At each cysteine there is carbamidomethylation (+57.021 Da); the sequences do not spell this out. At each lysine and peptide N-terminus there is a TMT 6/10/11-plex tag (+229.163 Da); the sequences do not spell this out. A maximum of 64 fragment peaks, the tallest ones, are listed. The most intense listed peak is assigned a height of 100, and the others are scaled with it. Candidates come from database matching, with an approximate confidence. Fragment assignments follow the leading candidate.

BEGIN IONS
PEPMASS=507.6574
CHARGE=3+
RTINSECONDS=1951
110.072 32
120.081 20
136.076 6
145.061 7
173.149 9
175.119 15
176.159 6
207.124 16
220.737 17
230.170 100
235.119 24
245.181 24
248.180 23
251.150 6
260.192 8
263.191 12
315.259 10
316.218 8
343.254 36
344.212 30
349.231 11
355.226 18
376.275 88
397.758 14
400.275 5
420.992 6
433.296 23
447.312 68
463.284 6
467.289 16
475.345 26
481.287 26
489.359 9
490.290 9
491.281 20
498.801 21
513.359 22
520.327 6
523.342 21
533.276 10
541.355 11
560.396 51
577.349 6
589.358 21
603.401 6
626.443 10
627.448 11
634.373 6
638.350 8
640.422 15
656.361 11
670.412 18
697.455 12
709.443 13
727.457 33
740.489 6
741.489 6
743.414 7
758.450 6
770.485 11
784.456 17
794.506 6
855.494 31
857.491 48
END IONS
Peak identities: 110.072 is imm H, 230.170 is tag ion, 315.259 is a1, 343.254 is b1, 349.231 is y4^2+, 376.275 is y1, 397.758 is y5^2+, 447.312 is y2, 481.287 is b7^2+, 513.359 is a3, 523.342 is b3-18, 541.355 is b3, 560.396 is y3, 640.422 is b4, 697.455 is y4, 709.443 is b5-18, 727.457 is b5, 794.506 is y5
Top candidate: IPTVSPHLAK
Confidence in the match: 99%
PTMs: only the fixed ones; Chemical formula: C65[13C]8H123N15[15N]2O17; Calculated monoisotopic mass: 1519.9492 Da; Share of listed intensity explained: 47%; Bond coverage: 8 of 9; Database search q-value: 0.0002; Residues the ladder does not order: P2-T3

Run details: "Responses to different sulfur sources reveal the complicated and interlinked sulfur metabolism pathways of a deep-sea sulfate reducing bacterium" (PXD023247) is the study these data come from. The sample derives from Oceanidesulfovibrio marinus. Sample details: run type: fraction series; strain: CS1; material: cells. Proteolysis was carried out with trypsin. The mass spectrometer used was Q Exactive Plus, with HCD as the fragmentation method.